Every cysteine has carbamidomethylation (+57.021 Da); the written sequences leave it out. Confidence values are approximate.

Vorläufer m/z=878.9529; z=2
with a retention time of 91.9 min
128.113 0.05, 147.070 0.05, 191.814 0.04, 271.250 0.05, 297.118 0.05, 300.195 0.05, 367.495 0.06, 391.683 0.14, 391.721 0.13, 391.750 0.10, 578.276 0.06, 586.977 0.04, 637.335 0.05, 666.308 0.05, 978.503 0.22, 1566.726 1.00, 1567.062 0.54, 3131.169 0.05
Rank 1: (-17.03)-QGGALQQLSSLLGQSMR
Estimated confidence: probable
PTMs: cyclisation to pyroglutamate on the N-terminus
Elemental formula: C73H125N23O25S
Calculated monoisotopic mass: 1755.8938 Da
Precursor error: -1.4 ppm
Explained intensity: 14%
Bonds covered: 4 of 16
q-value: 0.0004
Precursor neutral mass: 1755.891 Da
Peak identities: 578.28 -> y5+; 978.50 -> y9+; 297.12 -> b4+; 666.31 -> b7+

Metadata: Organism: Schistosoma mansoni. Recorded for this sample: material: esophageal fragment of adult worm; time: adult, 45 days after mouse infection. The protease here was trypsin. The mass spectrometer was Q Exactive HF.